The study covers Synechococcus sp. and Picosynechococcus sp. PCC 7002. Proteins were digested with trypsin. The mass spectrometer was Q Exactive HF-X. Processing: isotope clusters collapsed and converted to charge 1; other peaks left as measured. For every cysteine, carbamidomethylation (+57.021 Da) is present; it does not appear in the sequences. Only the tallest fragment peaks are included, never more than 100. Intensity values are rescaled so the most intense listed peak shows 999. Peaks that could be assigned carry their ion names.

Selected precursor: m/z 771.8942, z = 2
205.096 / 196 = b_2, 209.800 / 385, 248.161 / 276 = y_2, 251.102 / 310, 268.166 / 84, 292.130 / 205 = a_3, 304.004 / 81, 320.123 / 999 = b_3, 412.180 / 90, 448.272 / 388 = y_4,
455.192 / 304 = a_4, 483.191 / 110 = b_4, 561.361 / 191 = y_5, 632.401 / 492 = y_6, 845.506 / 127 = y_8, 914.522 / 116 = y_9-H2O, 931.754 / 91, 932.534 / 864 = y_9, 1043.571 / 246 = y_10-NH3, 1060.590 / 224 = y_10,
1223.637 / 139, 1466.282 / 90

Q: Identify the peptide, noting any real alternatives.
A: FGDYQSNVALSLTK (prob. 99%)

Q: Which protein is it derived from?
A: Arginine--tRNA ligase (argS, B1XPX8, Picosynechococcus sp.), residues 39 to 52.

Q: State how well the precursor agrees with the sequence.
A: Compared with the calculated m/z (771.8936), the error amounts to +0.8 ppm.

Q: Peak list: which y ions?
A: y2, y4, y5, y6, y8, y9 and y10.